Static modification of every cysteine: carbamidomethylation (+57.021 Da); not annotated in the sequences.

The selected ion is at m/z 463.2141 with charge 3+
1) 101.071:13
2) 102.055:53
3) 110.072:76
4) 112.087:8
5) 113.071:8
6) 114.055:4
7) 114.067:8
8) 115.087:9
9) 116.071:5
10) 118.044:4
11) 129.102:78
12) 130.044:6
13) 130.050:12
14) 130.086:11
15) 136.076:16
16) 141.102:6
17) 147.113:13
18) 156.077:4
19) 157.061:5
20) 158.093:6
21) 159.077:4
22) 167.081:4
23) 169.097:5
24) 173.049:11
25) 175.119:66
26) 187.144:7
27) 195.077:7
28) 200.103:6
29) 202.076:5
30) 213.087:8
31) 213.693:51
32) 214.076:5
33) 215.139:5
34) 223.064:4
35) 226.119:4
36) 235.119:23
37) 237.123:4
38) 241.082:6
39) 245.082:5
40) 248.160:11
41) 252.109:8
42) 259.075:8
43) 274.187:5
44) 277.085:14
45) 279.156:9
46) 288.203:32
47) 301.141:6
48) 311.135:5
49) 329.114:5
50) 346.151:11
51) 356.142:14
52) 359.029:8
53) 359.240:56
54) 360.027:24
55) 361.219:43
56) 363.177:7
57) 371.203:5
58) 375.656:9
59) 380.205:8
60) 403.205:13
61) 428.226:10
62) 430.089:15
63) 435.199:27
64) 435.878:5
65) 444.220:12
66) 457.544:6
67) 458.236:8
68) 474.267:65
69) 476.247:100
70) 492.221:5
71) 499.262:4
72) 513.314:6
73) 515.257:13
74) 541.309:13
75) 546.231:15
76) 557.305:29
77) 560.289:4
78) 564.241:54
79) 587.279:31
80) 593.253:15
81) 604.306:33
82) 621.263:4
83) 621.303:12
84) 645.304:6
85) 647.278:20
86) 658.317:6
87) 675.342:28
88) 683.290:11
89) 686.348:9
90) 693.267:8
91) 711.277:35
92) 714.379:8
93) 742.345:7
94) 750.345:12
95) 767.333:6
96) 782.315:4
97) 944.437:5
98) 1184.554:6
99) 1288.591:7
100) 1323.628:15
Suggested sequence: KNHEEEM(+15.99)N(+0.98)ALR (prob. 0.99)
Modified residues: oxidation on M7 and deamidation on N8 | Matched intensity: 35% | Observed mass: 1386.620 Da | Order not shown by the fragments: K1-H3
Peak annotations: 102.055 [immonium E], 110.072 [immonium H], 112.087 [immonium R-NH3], 113.071 [b2-H2O++], 158.093 [y1-NH3], 175.119 [y1], 226.119 [b2-NH3], 288.203 [y2], 311.135 [b5-NH3++], 359.240 [y3], 363.177 [b3-NH3], 375.656 [b6-NH3++], 380.205 [b3], 474.267 [y4], 492.221 [b4-NH3], 557.305 [y5-CH4SO], 564.241 [y9-H2O++], 621.263 [b5-NH3], 621.303 [y5], 686.348 [y6-CH4SO], 750.345 [y6], 767.333 [b6], 944.437 [y8-CH4SO]

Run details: Sample origin: Nicotiana benthamiana. The study isolates plant Cajal bodies from Nicotiana benthamiana leaves by fluorescence-activated nuclei and particle sorting of coilin-GFP-labelled particles and profiles them by label-free proteomics against nuclear input and negative-control samples. TurboID proximity labelling with Cajal body proteins as baits, against free TurboID, complements the isolated proteome. The deposited runs are search-engine peak list partitions, each pooling spectra from all samples of one experiment. Sample conditions: material: leaf; extract: streptavidin-enriched biotinylated proteins; treatment: biotin labelling; method: Q Exactive HF, top7; pooled peak list. The digest was prepared with trypsin. Multiply charged fragments may be listed at their singly charged m/z, since the data were charge-deconvoluted.